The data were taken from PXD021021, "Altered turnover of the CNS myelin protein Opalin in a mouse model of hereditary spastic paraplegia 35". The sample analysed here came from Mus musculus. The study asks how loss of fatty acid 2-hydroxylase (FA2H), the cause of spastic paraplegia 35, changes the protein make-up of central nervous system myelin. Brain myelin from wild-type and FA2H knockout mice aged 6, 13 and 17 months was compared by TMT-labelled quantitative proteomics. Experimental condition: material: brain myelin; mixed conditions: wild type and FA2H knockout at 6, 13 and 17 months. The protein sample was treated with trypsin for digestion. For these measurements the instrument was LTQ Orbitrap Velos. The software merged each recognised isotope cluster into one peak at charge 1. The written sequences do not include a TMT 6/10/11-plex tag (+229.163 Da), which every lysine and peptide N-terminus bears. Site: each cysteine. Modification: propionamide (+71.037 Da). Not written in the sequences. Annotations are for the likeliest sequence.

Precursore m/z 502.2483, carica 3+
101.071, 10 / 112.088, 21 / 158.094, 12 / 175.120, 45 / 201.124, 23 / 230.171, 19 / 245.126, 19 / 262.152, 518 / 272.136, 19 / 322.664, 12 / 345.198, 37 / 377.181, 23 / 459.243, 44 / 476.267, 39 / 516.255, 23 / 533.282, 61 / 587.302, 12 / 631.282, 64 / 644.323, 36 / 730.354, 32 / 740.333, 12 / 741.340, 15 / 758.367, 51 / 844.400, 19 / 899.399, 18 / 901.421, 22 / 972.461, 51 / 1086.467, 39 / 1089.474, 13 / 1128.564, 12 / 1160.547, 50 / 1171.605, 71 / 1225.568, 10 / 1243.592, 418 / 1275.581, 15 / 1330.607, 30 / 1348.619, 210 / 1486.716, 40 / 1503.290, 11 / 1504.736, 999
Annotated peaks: 175.12: y1; 262.15: y2; 377.18: y3; 533.28: y4; 1160.55: y10; 345.20: b1; 459.24: b2; 587.30: b3; 644.32: b4; 758.37: b5; 972.46: b7; 1128.56: b8; 1243.59: b9; 158.09: y1-NH3; 245.13: y2-NH3; 516.26: y4-NH3; 631.28: y5-NH3; 730.35: y6-NH3; 844.40: y7-NH3; 901.42: y8-NH3; 741.34: b5-NH3; 1504.74: precursor; 272.14: internal-DR; 101.07: imm Q; 112.09: imm R-NH3; 230.17: intact tag
Best candidate: DNQGNVDRDSR
Chance of being right: 0.99
Modifications: only the fixed ones
Molecular formula: C55[13C]4H98N21[15N]O24
Calculated monoisotopic mass: 1503.7229 Da
Mass error: +0.1 ppm
Intensity explained: 83%
Cleavages seen: 9 of 10
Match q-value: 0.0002
From protein: Dedicator of cytokinesis protein 10 (Dock10, Q8BZN6)
Residues: 567-577